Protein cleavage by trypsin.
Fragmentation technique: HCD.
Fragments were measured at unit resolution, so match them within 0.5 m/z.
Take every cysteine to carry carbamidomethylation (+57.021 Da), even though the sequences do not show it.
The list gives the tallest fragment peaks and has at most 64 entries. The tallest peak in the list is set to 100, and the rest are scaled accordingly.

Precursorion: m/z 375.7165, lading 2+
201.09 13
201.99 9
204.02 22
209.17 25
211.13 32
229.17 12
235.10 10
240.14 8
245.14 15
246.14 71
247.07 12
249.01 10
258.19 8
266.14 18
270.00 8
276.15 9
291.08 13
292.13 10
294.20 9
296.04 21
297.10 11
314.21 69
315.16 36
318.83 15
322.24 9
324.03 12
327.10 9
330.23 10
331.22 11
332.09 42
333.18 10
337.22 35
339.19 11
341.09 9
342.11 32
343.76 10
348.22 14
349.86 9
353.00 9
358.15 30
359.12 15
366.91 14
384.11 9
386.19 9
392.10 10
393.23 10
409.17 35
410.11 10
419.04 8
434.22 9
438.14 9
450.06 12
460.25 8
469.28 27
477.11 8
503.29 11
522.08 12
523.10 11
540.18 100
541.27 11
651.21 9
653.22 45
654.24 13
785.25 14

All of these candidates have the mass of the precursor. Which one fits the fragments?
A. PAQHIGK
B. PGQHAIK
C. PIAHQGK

Best fit: C
Per candidate, the matched b and y ions number 6 for A, 5 for B and 9 for C.

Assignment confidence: near certain
Fragment ions: y5 (540.18) | y6 (653.22) | y3 (332.09) | b2 (211.13) | y4 (469.28) | y2 (204.02) | precursor-H2O++ (366.91) | y6 13C (654.24) | y5 13C (541.27) | y6++ (327.10)